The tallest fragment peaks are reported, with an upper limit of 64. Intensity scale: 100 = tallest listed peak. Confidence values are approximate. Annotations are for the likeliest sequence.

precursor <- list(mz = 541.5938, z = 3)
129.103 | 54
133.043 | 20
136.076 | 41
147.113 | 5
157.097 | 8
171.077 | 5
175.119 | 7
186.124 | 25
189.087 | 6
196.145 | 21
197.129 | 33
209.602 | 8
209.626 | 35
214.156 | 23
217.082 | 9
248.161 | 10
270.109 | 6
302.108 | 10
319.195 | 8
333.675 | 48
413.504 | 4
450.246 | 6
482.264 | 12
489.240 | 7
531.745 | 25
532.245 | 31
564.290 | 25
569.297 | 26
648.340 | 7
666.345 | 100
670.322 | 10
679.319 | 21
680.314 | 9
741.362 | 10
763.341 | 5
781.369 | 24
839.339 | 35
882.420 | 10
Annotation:
mz,ion
147.113,y1 +K
248.161,y2 +T
319.195,y3 +A
482.264,y4 +Y
569.297,y5 +S
666.345,y6 +P
333.675,y6++
781.369,y7 +D
882.420,y8 +T
186.124,b2 +GK
670.322,b6
741.362,b7 +A
129.103,y1-H2O
648.340,y6-H2O
489.240,b5-H2O
679.319,b13-H2O++
189.087,internal TD-CO
217.082,internal TD
136.076,immonium Y
Suggested sequence: GKYGTYATDPSYATK
Certainty: 99%
Other contenders: none close
PTMs: none
Elemental formula: C73H107N17O25
Error: -1.7 ppm
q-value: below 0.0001
Source protein: Peptidoglycan hydrolase (BSQ49_00575, A0A3Q8C8C3)
Location: 280-294
Neutral mass: 1621.760 Da

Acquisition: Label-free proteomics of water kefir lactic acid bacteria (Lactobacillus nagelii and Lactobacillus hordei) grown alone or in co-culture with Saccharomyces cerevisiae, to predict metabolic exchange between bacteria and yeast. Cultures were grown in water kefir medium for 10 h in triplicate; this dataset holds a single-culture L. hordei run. Experimental condition: organism: Liquorilactobacillus hordei; strain: TMW 1.1822; material: whole culture cells; treatment: none (single culture); time: 10 hour; medium: water kefir medium. Proteins were subjected to digestion with trypsin. Which instrument and fragmentation? Q Exactive HF and HCD.